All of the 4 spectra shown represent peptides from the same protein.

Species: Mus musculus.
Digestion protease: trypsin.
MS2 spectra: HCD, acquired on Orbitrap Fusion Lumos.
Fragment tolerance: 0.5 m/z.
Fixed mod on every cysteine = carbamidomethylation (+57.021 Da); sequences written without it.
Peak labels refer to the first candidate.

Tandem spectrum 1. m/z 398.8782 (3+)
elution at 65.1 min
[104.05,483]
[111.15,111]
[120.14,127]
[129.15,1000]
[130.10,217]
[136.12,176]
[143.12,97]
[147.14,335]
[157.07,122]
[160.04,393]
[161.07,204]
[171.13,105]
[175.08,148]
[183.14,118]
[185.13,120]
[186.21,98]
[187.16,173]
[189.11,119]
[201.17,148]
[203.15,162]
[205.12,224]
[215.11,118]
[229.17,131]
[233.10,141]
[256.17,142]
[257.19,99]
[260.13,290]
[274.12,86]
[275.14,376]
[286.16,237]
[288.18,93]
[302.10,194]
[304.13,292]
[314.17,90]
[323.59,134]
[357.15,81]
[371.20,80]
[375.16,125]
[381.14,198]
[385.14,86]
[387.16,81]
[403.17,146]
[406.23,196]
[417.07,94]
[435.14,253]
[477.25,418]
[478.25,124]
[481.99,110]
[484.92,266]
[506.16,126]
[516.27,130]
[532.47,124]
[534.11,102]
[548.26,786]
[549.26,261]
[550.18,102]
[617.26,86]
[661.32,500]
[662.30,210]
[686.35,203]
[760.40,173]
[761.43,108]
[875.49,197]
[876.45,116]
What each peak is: 147.14 y1+ +K, 275.14 y2+ +K, 406.23 y3+ +M, 477.25 y4+ +A, 548.26 y5+ +A, 661.32 y6+ +L, 760.40 y7+ +V, 875.49 y8+ +D, 481.99 y9++ +S, 532.47 y10++ +T, 233.10 b2+ +MT, 435.14 b4+ +SD, 534.11 b5+ +V, 129.15 y1-H2O+, 302.10 b3-H2O+, 417.07 b4-H2O+, 104.05 imm(M), 478.25 y4+ 13C, 549.26 y5+ 13C, 662.30 y6+ 13C, 761.43 y7+ 13C, 876.45 y8+ 13C
Interpretation: MTSDVLAAMKK
Confidence: 0.99

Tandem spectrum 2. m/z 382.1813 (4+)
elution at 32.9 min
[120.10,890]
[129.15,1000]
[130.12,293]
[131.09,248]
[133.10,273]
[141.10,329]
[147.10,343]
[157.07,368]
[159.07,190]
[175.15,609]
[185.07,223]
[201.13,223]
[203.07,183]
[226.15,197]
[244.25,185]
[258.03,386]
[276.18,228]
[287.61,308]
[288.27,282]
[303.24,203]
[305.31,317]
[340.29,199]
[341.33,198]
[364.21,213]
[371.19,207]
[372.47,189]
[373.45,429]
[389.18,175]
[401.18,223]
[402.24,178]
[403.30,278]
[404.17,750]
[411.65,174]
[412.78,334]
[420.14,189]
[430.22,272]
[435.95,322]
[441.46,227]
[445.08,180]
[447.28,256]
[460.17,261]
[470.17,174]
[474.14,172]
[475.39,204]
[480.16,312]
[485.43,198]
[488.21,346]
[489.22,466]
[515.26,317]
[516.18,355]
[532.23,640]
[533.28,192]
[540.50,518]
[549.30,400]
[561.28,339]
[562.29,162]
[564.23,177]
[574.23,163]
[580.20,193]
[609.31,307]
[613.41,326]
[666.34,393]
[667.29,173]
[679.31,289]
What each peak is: 175.15 y1+ +R, 303.24 y2+ +K, 404.17 y3+ +T, 532.23 y4+ +Q, 679.31 y5+ +F, 340.29 y5++, 420.14 y6++ +C, 549.30 y8++ +EE, 613.41 y9++ +K, 157.07 y1-H2O+, 159.07 a2+, 120.10 imm(F), 533.28 y4+ 13C
Interpretation: ADNKEECFQTKR
Confidence: 0.99

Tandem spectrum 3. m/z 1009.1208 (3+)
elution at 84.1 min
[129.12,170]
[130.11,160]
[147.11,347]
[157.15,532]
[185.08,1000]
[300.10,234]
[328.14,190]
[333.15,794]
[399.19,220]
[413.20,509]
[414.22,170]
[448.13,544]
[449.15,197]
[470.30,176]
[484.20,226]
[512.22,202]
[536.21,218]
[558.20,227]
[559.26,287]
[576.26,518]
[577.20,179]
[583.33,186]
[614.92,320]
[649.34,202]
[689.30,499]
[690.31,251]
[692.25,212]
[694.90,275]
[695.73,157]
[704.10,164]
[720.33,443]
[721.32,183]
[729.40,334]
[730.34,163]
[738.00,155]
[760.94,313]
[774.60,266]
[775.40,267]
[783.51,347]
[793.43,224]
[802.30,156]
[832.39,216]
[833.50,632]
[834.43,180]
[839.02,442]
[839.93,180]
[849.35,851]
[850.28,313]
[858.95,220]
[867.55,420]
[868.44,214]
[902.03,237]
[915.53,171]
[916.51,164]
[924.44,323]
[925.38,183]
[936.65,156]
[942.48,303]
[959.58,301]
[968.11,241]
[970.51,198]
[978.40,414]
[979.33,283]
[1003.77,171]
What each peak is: 147.11 y1+ +K, 333.15 y3+ +GE, 448.13 y4+ +D, 576.26 y5+ +Q, 689.30 y6+ +L, 849.35 y7+ +C, 978.40 y8+ +E, 185.08 b2+ +LA, 413.20 b4+ +LD, 512.22 b5+ +V, 583.33 b6+ +A, 720.33 b7+ +H, 833.50 b8+ +I, 970.51 b9+ +H, 614.92 b11++ +EE, 694.90 b12++ +C, 839.02 b14++ +CQ, 867.55 b15++ +G, 924.44 b16++ +N, 968.11 b17++ +S, 129.12 y1-H2O+, 558.20 y5-H2O+, 915.53 b16-H2O++, 157.15 a2+, 414.22 b4+ 13C, 449.15 y4+ 13C, 577.20 y5+ 13C, 690.31 y6+ 13C, 721.32 b7+ 13C, 834.43 b8+ 13C, 850.28 y7+ 13C, 979.33 y8+ 13C
Interpretation: LALDVAHIHEECCQGNSLECLQDGEK
Confidence: 0.99

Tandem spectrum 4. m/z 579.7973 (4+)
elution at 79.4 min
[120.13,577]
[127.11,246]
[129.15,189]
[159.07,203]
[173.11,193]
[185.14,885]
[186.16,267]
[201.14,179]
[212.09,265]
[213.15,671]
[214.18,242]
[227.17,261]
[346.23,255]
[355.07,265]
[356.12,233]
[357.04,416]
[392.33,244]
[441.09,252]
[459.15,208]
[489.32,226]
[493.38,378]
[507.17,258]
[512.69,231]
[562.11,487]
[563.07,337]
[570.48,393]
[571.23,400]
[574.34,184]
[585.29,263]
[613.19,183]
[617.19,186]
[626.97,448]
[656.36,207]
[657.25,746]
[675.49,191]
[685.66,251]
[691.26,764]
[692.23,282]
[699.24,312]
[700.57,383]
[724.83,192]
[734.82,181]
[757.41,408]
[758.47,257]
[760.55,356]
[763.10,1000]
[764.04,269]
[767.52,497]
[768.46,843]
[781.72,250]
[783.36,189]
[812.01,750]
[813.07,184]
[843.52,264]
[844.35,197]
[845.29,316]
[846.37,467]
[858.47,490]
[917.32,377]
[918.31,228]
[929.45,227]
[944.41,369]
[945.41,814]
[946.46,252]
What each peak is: 691.26 y6+, 346.23 y6++, 917.32 y8+ +PE, 767.52 y13++, 944.41 y17++, 783.36 b8+, 392.33 b8++, 441.09 b9++ +P, 489.32 b10++ +P, 626.97 b12++ +FQ, 700.57 b13++ +F, 656.36 a7+, 129.15 y1-H2O+ or b2++, 120.13 imm(F), 692.23 y6+ 13C, 918.31 y8+ 13C
Interpretation: KKTAPASVPPFQFPEPAESCK
Confidence: 0.99

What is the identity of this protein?
Alpha-fetoprotein (Afp, P02772).

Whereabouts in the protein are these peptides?
MTSDVLAAMKK (66-76), KKTAPASVPPFQFPEPAESCK (125-145), ADNKEECFQTKR (191-202), LALDVAHIHEECCQGNSLECLQDGEK (254-279).

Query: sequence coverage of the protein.
70 of the 605 residues, or 12%.